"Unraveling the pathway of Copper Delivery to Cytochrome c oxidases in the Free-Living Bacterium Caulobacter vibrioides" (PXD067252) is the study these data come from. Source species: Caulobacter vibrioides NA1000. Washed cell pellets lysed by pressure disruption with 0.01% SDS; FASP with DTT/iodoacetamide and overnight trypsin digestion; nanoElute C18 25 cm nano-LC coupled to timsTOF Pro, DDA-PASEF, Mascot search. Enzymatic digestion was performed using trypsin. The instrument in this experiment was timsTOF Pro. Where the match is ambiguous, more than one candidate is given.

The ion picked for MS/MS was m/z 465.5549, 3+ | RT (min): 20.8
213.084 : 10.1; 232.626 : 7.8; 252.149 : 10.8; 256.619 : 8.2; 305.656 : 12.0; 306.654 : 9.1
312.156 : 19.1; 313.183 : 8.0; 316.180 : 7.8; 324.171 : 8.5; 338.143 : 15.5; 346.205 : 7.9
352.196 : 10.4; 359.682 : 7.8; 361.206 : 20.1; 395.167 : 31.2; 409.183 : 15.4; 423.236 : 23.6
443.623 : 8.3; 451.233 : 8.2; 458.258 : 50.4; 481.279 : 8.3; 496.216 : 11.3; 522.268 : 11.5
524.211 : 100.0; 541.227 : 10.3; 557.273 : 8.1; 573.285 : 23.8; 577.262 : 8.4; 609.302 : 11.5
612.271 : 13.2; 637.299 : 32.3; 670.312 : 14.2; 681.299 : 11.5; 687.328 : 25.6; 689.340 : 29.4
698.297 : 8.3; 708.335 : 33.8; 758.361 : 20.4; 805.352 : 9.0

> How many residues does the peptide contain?
Residues: 13.

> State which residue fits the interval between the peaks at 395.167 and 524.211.
The spacing of 129.044 matches glutamate (E), whose residue mass is 129.043.

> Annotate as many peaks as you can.
b5 = 524.211; y4 = 458.258; b7 = 708.335; b6 = 637.299; b4 = 395.167; y6 = 687.328; y5 = 573.285; y7 = 758.361; y3 = 361.206; PDV internal = 312.156; AHE internal = 338.143; AAHE internal = 409.183; y6-NH3 = 670.312; a5 = 496.216; DP internal = 213.084; b8-NH3 = 805.352

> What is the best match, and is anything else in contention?
1) DAAHEIANDPDVK, probability 99%